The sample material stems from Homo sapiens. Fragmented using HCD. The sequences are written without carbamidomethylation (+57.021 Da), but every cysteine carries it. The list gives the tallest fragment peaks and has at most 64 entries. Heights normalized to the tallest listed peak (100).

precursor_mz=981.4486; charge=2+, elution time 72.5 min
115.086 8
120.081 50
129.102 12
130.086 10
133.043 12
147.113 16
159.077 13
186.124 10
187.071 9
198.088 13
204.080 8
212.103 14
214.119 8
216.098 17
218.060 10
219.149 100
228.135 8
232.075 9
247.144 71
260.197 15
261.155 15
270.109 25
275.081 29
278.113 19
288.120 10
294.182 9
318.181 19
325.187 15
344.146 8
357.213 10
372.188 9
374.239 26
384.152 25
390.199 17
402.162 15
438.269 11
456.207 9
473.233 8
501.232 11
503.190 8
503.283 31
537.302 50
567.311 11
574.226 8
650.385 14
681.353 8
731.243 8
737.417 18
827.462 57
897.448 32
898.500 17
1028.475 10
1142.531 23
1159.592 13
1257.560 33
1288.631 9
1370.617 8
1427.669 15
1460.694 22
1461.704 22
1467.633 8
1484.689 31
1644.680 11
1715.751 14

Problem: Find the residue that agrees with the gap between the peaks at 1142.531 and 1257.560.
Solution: The gap is 115.029, which matches aspartate (D), residue mass 115.027.

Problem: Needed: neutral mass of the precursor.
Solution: Neutral mass: 1960.883 Da; formula: (m/z − 1.00728) × 2.

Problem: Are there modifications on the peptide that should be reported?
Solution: No, none.

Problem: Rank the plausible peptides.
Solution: FVACGGLDNMCSIYNLK
ID confidence: very strong
Not ruled out: n/a

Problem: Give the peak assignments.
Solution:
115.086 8 none
120.081 50 imm. F
129.102 12 y1-H2O
130.086 10 y1-NH3
133.043 12 imm. C(cam)
147.113 16 y1
159.077 13 none
186.124 10 none
187.071 9 none
198.088 13 none
204.080 8 int(AC-CO)
212.103 14 none
214.119 8 none
216.098 17 none
218.060 10 int(CG)
219.149 100 a2
228.135 8 int(NL)
232.075 9 int(AC)
247.144 71 b2
260.197 15 y2
261.155 15 none
270.109 25 none
275.081 29 int(CGG)
278.113 19 int(YN)
288.120 10 none
294.182 9 none
318.181 19 b3
325.187 15 none
344.146 8 none
357.213 10 y3-NH3
372.188 9 none
374.239 26 y3
384.152 25 none
390.199 17 none
402.162 15 none
438.269 11 none
456.207 9 none
473.233 8 none
501.232 11 none
503.190 8 none
503.283 31 none
537.302 50 y4
567.311 11 none
574.226 8 none
650.385 14 y5
681.353 8 none
731.243 8 none
737.417 18 y6
827.462 57 none
897.448 32 y7
898.500 17 none
1028.475 10 none
1142.531 23 y9
1159.592 13 none
1257.560 33 y10
1288.631 9 none
1370.617 8 none
1427.669 15 y12
1460.694 22 none
1461.704 22 none
1467.633 8 none
1484.689 31 y13
1644.680 11 none
1715.751 14 y15

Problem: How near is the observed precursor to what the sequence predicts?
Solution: theoretical_mz=981.4495; error=-1.0 ppm.

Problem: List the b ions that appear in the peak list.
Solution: b2 and b3.

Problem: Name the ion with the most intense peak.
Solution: Ion: a2. m/z: 219.149. Corresponds to the first 2 residues (FV), charge 1+, minus CO.